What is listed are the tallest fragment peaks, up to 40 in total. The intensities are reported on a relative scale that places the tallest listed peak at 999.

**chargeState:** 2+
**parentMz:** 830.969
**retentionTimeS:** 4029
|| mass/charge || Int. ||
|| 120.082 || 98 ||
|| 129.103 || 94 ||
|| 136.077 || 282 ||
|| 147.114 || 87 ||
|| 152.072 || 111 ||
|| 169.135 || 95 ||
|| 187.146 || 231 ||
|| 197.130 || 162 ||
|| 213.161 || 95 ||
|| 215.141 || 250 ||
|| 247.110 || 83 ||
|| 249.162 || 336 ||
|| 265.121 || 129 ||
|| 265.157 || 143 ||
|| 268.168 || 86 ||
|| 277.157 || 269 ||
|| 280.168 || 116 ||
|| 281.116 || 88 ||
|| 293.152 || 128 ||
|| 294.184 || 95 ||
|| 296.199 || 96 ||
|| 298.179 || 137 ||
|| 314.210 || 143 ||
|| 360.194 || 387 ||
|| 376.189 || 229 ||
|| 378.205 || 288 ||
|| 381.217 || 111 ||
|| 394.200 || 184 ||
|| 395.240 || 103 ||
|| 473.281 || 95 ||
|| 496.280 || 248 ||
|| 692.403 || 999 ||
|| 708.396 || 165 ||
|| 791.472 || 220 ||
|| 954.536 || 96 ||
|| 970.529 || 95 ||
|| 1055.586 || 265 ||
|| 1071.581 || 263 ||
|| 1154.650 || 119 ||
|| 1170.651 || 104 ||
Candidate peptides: no reliable match

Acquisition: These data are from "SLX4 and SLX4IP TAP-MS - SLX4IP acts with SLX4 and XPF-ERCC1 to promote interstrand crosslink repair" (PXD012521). Sample origin: Homo sapiens. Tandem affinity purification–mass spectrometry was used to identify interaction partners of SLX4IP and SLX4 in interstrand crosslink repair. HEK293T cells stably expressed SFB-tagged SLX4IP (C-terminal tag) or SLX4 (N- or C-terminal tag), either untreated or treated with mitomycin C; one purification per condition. Sample details: strain: HEK293T; material: cells; genotype: stable expression of C-terminal SFB-tagged SLX4IP; treatment: untreated; extract: tandem affinity purification (streptavidin and S-protein beads). Proteins were cut into peptides with trypsin. Instrument: Q Exactive (fragmentation by HCD).